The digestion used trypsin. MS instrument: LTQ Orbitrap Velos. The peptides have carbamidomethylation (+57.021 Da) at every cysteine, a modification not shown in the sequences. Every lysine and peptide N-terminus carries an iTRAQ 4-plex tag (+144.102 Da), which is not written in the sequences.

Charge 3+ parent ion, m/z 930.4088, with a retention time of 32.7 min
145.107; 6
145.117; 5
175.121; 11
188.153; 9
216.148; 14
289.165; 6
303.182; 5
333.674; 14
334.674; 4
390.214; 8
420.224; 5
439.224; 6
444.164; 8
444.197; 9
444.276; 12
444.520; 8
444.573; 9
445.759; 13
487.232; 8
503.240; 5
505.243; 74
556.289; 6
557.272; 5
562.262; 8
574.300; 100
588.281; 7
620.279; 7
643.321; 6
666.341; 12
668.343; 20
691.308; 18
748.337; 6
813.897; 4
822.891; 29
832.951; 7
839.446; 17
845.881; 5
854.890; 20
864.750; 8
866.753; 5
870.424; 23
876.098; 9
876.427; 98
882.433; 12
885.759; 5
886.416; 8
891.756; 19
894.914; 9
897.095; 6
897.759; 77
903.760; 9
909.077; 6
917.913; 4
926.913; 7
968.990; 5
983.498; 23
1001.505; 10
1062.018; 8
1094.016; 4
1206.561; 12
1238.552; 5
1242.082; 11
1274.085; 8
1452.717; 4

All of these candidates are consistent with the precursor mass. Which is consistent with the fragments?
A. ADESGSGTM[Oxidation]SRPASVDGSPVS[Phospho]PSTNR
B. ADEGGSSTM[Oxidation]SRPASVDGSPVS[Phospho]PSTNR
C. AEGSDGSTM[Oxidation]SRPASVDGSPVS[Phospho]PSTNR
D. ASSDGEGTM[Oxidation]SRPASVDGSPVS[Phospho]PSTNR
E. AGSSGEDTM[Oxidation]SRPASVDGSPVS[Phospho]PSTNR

ASSDGEGTM[Oxidation]SRPASVDGSPVS[Phospho]PSTNR, listed as D.

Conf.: 98%
Assignments: 175.121 y1, 289.165 y2, 574.300 y5, 216.148 b1, 303.182 b2, 390.214 b3, 505.243 b4, 562.262 b5, 691.308 b6, 748.337 b7, 620.279 b11²⁺, 854.890 b16²⁺, 926.913 b18²⁺, 556.289 y5-H2O, 557.272 y5-NH3, 643.321 y6-H3PO4, 839.446 y8-H3PO4, 420.224 y8-H3PO4²⁺, 983.498 y10-H3PO4, 1452.717 y15-H3PO4, 1094.016 y22-H3PO4²⁺, 487.232 b4-H2O, 845.881 b16-H2O²⁺, 917.913 b18-H2O²⁺, 188.153 a1, 897.759 parent-H3PO4³⁺